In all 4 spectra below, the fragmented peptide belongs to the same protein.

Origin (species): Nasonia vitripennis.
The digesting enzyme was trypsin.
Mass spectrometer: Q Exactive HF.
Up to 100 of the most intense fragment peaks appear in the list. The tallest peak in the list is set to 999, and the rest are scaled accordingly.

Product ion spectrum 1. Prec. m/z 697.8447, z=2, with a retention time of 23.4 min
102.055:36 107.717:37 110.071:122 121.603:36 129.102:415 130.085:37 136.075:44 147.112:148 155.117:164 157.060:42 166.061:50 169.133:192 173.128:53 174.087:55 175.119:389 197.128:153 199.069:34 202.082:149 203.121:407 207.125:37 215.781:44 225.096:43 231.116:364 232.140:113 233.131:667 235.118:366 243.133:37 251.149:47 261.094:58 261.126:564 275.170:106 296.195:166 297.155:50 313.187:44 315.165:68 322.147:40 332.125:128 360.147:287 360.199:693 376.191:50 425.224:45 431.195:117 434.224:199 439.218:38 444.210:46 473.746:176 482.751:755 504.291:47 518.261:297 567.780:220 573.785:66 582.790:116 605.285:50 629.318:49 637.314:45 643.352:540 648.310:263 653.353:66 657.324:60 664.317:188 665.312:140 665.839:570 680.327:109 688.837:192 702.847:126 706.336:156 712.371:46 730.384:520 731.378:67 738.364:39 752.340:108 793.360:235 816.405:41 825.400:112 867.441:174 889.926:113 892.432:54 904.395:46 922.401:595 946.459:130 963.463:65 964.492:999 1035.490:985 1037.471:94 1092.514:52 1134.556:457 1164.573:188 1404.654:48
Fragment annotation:
mz,ion
102.06,imm E
175.12,y1
197.13,b2-CH4SO
233.13,a2
261.13,b2
296.20,b3-CH4SO
360.20,b3
376.19,y3
504.29,y4
567.78,y9^2+
664.32,y5
665.84,precursor-CH4SO^2+
688.84,precursor-H2O^2+
793.36,y6
904.40,y7-H2O
922.40,y7
1035.49,y8
1134.56,y9
Best hit: M[+15.9949]LVIEEC[+57.0215]KNSR
Match confidence: 0.98
Could also be: -
Looks chimeric with: NSIESSAPSKEASVTSQDGAK, 3+, precursor 698.34. Ions: y1 147.11, b2 202.08, y3 275.17, b3 315.17, b4 444.21, y6 605.29, y7 706.34, y9 892.43, y11 1092.51

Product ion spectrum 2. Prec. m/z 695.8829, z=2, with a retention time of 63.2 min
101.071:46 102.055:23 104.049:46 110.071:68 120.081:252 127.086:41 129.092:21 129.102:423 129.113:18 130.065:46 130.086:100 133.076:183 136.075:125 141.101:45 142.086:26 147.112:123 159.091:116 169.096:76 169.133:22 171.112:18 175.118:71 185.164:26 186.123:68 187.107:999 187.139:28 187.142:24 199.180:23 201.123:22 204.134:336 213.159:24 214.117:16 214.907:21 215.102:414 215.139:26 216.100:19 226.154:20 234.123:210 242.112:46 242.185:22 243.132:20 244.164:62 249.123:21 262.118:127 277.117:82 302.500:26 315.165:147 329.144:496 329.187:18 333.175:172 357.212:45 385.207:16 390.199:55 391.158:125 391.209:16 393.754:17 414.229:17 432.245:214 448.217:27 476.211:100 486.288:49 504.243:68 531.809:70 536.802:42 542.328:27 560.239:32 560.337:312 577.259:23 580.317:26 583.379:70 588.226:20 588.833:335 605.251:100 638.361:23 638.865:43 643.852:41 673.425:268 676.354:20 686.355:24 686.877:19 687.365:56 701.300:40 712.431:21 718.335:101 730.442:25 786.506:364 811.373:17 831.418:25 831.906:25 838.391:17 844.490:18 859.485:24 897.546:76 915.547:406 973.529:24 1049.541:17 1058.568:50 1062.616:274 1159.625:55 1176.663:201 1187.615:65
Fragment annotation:
mz,ion
102.06,imm E
120.08,imm F
129.10,y1-H2O
130.09,y1-NH3
147.11,y1
186.12,y2-H2O
187.11,a2
204.13,y2
214.12,int(VN)
215.10,b2
215.14,int(EL-CO)
234.12,int(NF-CO)
242.19,int(IK)
243.13,int(EL)
249.12,int(FE-CO)
262.12,int(NF)
277.12,int(FE)
315.17,y3-H2O
329.14,b3
333.18,y3
357.21,int(KVE)
390.20,int(FEL)
391.16,int(NFE)
393.75,y7^2+
414.23,y4-H2O
432.25,y4
448.22,a4
476.21,b4
504.24,int(NFEL)
531.81,y9^2+
542.33,y5-H2O
560.34,y5
577.26,a5
580.32,y10-NH3^2+
588.23,b5-NH3
588.83,y10^2+
605.25,b5
638.36,y11^2+
673.43,y6
686.88,precursor-H2O^2+
687.37,precursor-NH3^2+
701.30,b6-NH3
718.34,b6
786.51,y7
831.42,b7
897.55,y8-H2O
915.55,y8
1058.57,b9
1062.62,y9
1159.63,y10-NH3
1176.66,y10
1187.62,b10
Best hit: DVNFELIKVEGK
Match confidence: 0.99
Could also be: -

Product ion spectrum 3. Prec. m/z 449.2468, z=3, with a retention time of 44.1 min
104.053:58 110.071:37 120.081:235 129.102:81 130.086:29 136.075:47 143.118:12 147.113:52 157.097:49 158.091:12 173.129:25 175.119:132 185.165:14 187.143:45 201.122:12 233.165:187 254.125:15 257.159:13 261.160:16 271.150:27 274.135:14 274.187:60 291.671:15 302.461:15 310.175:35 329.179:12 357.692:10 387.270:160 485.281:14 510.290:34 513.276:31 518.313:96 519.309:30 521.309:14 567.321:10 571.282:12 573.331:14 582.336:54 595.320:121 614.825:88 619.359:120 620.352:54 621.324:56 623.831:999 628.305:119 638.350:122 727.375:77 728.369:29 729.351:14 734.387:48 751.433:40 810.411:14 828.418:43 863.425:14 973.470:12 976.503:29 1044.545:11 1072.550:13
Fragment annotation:
mz,ion
104.05,imm M
129.10,a2
157.10,b2
158.09,y1-NH3
175.12,y1
257.16,y2-NH3
271.15,int(GGR)
274.19,y2
387.27,y3
518.31,y4
595.32,y10^2+
614.83,y11-H2O^2+
619.36,y5
623.83,y11^2+
727.38,b7
734.39,y6
810.41,b8-H2O
828.42,b8
863.43,y7
976.50,y8
1044.55,a10
1072.55,b10
Best hit: VGGRLEDTMLVR
Match confidence: 0.99
Could also be: -

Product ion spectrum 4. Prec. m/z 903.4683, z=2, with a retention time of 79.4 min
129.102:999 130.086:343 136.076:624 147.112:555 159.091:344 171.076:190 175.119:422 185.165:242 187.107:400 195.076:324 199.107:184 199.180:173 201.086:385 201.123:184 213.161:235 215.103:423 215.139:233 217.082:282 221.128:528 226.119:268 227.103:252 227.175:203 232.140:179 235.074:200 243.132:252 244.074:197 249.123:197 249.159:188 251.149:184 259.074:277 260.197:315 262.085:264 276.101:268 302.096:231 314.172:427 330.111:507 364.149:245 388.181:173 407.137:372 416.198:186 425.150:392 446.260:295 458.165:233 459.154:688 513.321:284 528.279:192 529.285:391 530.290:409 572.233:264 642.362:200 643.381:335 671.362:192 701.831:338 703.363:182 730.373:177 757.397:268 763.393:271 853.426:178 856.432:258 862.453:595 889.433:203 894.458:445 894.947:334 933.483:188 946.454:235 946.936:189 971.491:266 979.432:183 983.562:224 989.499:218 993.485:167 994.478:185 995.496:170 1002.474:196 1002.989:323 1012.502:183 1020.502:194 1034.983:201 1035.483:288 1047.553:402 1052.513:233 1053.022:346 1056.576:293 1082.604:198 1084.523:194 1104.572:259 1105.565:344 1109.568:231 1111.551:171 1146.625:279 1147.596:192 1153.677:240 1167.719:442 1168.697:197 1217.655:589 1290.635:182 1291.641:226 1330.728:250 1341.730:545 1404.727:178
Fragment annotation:
mz,ion
129.10,y1-H2O
130.09,y1-NH3
147.11,y1
259.07,b2-NH3
260.20,y2
276.10,b2
314.17,int(AEI)
330.11,b3-NH3
446.26,y4
458.17,b4-H2O
459.15,b4-NH3
572.23,b5-NH3
757.40,y15-NH3^2+
763.39,y7
862.45,y8
894.46,precursor-H2O^2+
894.95,precursor-NH3^2+
1047.55,y10
1146.63,y11
1217.66,y12
1330.73,y13
Best hit: QM[+15.9949]AEIAVNAVM[+15.9949]AVADLK
Match confidence: 0.90
Could also be: -

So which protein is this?
T-complex protein 1 subunit epsilon (100115898, A0A7M7G6V9).

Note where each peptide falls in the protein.
QMAEIAVNAVMAVADLK (185-201), DVNFELIKVEGK (204-215), VGGRLEDTMLVR (216-227), MLVIEECKNSR (372-382).

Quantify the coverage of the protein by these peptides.
Of the 542 residues in the protein, the peptides cover 52, or 10%.